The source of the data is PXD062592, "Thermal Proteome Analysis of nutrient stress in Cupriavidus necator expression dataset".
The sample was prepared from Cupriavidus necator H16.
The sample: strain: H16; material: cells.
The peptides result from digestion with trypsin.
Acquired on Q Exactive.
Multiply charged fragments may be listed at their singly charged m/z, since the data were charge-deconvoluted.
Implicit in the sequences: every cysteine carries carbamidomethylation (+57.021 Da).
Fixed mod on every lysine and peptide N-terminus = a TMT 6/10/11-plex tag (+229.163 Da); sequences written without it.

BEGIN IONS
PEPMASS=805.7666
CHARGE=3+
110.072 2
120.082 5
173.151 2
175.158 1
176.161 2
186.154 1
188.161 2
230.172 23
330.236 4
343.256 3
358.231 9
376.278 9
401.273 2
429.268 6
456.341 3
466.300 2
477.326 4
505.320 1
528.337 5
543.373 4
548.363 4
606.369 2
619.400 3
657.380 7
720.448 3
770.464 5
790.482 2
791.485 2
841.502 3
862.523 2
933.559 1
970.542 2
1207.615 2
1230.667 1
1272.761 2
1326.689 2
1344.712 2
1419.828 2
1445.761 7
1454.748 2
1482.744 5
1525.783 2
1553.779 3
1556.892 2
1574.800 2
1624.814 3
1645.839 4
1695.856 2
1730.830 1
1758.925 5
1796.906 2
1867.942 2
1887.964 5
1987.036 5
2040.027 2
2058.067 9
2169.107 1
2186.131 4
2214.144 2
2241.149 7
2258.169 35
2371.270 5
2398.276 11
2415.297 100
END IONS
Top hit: not identified
Precursor neutral mass: 2414.278 Da